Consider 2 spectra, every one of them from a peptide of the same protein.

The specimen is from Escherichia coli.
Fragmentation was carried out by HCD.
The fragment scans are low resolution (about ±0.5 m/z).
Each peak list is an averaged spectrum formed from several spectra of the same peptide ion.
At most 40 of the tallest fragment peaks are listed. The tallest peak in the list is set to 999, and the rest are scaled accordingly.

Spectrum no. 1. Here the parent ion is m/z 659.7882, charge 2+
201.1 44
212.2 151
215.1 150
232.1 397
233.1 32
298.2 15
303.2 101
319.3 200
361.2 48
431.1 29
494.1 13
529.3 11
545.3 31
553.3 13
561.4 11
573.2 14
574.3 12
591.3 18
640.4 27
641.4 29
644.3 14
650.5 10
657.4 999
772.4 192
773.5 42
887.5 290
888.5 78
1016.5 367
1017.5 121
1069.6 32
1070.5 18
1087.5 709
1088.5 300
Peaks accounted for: 657.4 is y6, 1087.5 is y10, 232.1 is b2 or y2, 1016.5 is y9, 1088.5 is y10 isotope, 887.5 is y8, 319.3 is y3, 772.4 is y7, 215.1 is b2-NH3 or y2-NH3, 1017.5 is y9 isotope, 303.2 is b3, 888.5 is y8 isotope, 773.5 is y7 isotope, 640.4 is y6-NH3, 644.3 is b6-H2O, 529.3 is b5-H2O
First choice: AC(cam)AEDDPQLSGR (99%)

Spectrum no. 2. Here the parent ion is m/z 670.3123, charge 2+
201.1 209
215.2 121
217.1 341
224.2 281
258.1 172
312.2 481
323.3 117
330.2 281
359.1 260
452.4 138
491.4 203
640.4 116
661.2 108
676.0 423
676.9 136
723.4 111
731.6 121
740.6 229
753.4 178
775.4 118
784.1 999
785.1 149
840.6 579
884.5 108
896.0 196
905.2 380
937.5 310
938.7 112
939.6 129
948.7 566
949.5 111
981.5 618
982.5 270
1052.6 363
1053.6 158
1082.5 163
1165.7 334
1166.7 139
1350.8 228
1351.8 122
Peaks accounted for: 981.5 is y8, 982.5 is y8 isotope, 359.1 is b3, 491.4 is y8^2+, 753.4 is y6, 258.1 is b2, 1082.5 is y9, 640.4 is y5, 884.5 is y7, 661.2 is precursor-H2O^2+
First choice: C(cam)PTPMLSGYWK (99%)

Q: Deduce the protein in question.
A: Esterase FrsA (frsA, P04335).

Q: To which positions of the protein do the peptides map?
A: ACAEDDPQLSGR (112-123), CPTPMLSGYWK (354-364).

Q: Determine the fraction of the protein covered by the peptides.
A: Covered: 23 of 414 residues = 6%.